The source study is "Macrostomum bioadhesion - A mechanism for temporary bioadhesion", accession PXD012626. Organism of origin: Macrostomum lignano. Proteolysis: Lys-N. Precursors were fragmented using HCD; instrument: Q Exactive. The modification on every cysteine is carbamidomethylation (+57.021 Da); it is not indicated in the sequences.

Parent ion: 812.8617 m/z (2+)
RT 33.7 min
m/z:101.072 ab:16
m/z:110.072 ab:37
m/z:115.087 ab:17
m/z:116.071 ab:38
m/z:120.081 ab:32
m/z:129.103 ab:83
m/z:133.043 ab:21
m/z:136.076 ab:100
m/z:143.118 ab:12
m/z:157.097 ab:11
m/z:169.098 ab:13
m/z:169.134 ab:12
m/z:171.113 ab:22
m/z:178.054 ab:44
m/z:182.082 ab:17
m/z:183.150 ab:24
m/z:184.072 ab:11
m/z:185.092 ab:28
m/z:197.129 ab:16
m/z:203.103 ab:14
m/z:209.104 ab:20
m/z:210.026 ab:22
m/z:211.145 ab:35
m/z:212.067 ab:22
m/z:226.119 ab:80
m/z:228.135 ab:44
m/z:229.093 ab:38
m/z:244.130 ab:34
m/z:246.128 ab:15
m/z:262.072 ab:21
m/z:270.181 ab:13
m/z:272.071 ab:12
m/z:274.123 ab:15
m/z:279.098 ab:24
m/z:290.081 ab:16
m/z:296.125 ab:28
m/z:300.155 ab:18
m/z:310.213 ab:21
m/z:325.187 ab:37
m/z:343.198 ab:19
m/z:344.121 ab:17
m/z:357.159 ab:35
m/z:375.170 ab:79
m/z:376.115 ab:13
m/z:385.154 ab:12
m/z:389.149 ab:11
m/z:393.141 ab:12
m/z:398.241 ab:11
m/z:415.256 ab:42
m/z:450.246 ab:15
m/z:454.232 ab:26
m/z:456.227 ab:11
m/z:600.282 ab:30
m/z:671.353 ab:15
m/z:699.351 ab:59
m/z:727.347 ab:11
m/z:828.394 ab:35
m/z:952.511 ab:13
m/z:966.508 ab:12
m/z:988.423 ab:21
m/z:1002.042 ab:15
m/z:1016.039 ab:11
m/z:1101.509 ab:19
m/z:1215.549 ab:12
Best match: KDMPQVECLNNNY
Conf.: 99%
Modifications: only the fixed ones
Theoretical neutral mass: 1623.7021 Da
Precursor error: +4.1 ppm
Order not fixed by the main ion series: K1-D2, P4-Q5
Ion assignments:
| m/z | ion |
|---|---|
| 182.082 | y1 |
| 296.125 | y2 |
| 244.130 | b2 |
| 375.170 | b3 |
| 600.282 | b5 |
| 699.351 | b6 |
| 828.394 | b7 |
| 988.423 | b8 |
| 1101.509 | b9 |
| 1215.549 | b10 |
| 279.098 | y2-17 |
| 393.141 | y3-17 |
| 226.119 | b2-18 |
| 357.159 | b3-18 |
| 671.353 | a6 |
| 325.187 | int(PQV) |
| 389.149 | int(VEC) |
| 454.232 | int(PQVE) |
| 456.227 | int(MPQV) |
| 727.347 | int(PQVECL) |
| 101.072 | Imm-Q |
| 133.043 | Imm-C(cam) |
| 136.076 | Imm-Y |